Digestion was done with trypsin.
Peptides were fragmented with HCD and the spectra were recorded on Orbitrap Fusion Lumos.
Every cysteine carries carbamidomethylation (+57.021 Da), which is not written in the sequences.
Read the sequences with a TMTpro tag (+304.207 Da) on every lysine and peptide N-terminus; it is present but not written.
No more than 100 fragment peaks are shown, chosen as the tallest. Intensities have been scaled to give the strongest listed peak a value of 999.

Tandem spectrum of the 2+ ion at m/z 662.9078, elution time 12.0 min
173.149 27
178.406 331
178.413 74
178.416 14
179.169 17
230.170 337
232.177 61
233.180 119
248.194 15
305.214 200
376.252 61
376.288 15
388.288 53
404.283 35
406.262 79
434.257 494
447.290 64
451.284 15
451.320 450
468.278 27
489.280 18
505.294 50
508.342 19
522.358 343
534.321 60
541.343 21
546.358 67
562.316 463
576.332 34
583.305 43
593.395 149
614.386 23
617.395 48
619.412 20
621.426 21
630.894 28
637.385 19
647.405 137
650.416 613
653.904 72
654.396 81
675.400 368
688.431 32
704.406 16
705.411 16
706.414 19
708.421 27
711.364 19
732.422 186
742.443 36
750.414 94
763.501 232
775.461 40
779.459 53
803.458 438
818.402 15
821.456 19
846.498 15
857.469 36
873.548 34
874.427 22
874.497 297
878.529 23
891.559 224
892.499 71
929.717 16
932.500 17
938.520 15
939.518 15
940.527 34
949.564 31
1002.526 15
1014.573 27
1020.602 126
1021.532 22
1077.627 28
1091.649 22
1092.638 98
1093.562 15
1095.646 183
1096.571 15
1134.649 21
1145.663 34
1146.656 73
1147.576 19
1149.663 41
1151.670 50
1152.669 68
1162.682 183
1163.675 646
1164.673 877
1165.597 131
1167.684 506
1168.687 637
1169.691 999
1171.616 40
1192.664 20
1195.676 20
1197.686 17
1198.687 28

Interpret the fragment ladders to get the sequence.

A precursor at m/z 662.9078 with charge 2+ means a neutral mass of 1323.801 Da.

Here is the y series, read from the C-terminus and starting from water plus a proton (19.018):
y1 451.320: +432.302 = K(+304.21)
y2 522.358: +71.038 = A
y3 637.385: +115.027 = D
y4 708.421: +71.036 = A
y5 779.459: +71.038 = A
y6 878.529: +99.070 = V
y7 949.564: +71.035 = A
Remaining mass between the last y ion and MH+: 375.24 = A with the terminal +304.21

b ions: N-terminus first, starting mass one proton (1.007):
b1 376.252: +375.245 = A with the terminal +304.21
b2 447.290: +71.038 = A
b3 546.358: +99.068 = V
b4 617.395: +71.037 = A
b5 688.431: +71.036 = A
b6 803.458: +115.027 = D
b7 874.497: +71.039 = A
Delta mass, final b ion to full peptide (MH+ minus water): 432.30 = K(+304.21)

So the match is AAVAADAK, and its mass works out to 1323.801 Da.

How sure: 0.95
Interpreted peaks:
| m/z | ion |
|---|---|
| 451.32 | y1 |
| 522.36 | y2 |
| 637.39 | y3 |
| 708.42 | y4 |
| 779.46 | y5 |
| 878.53 | y6 |
| 949.56 | y7 |
| 376.25 | b1 |
| 447.29 | b2 |
| 546.36 | b3 |
| 617.40 | b4 |
| 688.43 | b5 |
| 803.46 | b6 |
| 874.50 | b7 |
| 775.46 | a6 |
| 846.50 | a7 |
| 653.90 | prec-H2O++ |
| 654.40 | prec-NH3++ |
| 305.21 | cleaved tag |
Probable second peptide in the scan: EQIGAAK/2 at m/z 662.91, with b2 562.32, y3 593.40, y4 650.42, b3 675.40, b4 732.42, y5 763.50, y6 891.56